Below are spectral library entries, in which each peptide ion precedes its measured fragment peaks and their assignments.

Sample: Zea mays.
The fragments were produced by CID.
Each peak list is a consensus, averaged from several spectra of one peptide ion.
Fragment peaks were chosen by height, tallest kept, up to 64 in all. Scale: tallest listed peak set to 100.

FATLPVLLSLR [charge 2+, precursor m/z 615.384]
797.512 = 100 = y7; 1011.643 = 12 = y9; 302.144 = 12 = b3-H2O; 320.155 = 10 = b3; 601.392 = 9 = y5; 910.596 = 8 = y8; 700.461 = 8 = y6; 399.261 = 6 = y7 2+;
761.372 = 6; 860.442 = 6; 488.308 = 6 = y4; 959.506 = 5; 219.109 = 4 = b2; 387.230 = 4; 415.231 = 4 = b4-H2O; 780.493 = 3 = y7-NH3;
405.240 = 3 = a4; 1082.683 = 2 = y10; 433.237 = 2 = b4; 800.506 = 2; 375.229 = 2 = y3
P(correct): 99%

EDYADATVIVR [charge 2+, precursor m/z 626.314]
844.476 = 100 = y8; 773.440 = 93 = y7; 658.416 = 52 = y6; 587.380 = 37 = y5; 1007.539 = 21 = y9; 387.271 = 14 = y3; 486.331 = 14 = y4; 390.125 = 13 = b3-H2O;
245.073 = 11 = b2; 408.135 = 9 = b3; 461.157 = 8 = b4-H2O; 576.180 = 7 = b5-H2O; 755.427 = 6 = y7-H2O; 274.185 = 6 = y2; 748.268 = 6 = b7-H2O; 362.126 = 4;
757.416 = 4; 1122.571 = 4 = y10; 519.176 = 4; 776.432 = 4; 594.199 = 4 = b5; 665.232 = 3 = b6; 371.164 = 3; 766.279 = 3 = b7;
1123.588 = 2 = y10 iso1; 828.468 = 2; 730.259 = 1
P(correct): 99%